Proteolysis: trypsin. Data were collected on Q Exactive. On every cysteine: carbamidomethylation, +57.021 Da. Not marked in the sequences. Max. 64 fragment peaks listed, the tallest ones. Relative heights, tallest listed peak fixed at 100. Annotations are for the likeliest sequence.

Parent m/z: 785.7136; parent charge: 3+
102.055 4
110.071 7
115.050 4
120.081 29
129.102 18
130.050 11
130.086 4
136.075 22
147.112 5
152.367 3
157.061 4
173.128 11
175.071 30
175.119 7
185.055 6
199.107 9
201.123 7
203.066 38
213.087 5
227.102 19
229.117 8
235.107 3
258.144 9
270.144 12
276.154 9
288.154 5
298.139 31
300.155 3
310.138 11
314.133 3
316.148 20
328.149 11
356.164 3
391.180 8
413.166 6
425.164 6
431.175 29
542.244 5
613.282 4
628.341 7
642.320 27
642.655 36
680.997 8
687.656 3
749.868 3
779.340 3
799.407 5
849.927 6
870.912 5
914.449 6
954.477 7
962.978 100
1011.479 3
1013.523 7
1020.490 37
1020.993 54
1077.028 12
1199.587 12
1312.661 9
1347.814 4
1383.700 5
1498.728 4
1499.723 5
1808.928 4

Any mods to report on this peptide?
No modifications to list.

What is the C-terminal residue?
K, lysine.

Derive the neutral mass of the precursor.
2354.119 Da, which is the difference m/z − 1.00728 multiplied by 3.

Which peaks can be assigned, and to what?
y1 +K = 147.112 | y2 +E = 276.154 | y3 +D = 391.180 | y8 = 1013.523 | y10 +GE = 1199.587 | y11 +L = 1312.661 | y12 +A = 1383.700 | y13 +D = 1498.728 | y13(2+) = 749.868 | y14(2+) +V = 799.407 | y15(2+) +T = 849.927 | y16(2+) +E = 914.449 | y17(2+) +P = 962.978 | y18(2+) +D = 1020.490 | y19(2+) +L = 1077.028 | b2 +DS = 203.066 | b3 +L = 316.148 | b4 +D = 431.175 | y1-H2O = 129.102 | y1-NH3 = 130.086 | y2-H2O = 258.144 | y18-H2O(2+) = 1011.479 | b2-H2O = 185.055 | b3-H2O = 298.139 | b4-H2O = 413.166 | a2 = 175.071 | a3 = 288.154 | internal SL-CO = 173.128 | internal PE-CO = 199.107 | internal SL = 201.123 | internal DP = 213.087 | internal PE = 227.102 | internal LD = 229.117 | internal FS = 235.107 | internal DAL = 300.155 | internal PET-H2O = 310.138 | internal PET = 328.149 | internal PETVD = 542.244 | internal PETVDA = 613.282 | immonium E = 102.055 | immonium F = 120.081 | y18(2+) 13C = 1020.993 | y13 13C = 1499.723

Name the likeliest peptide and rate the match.
DSLDPETVDALGEFSFLKDEK
Probability: 99%
Alternatives: none found

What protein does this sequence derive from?
BMA-CASH-1 (Bma-cash-1, A0A0H5SKR8), residues 274 to 294.

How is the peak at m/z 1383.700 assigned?
Assignment for m/z 1383.700: y12, i.e. the last 12 residues (ALGEFSFLKDEK), charge 1+.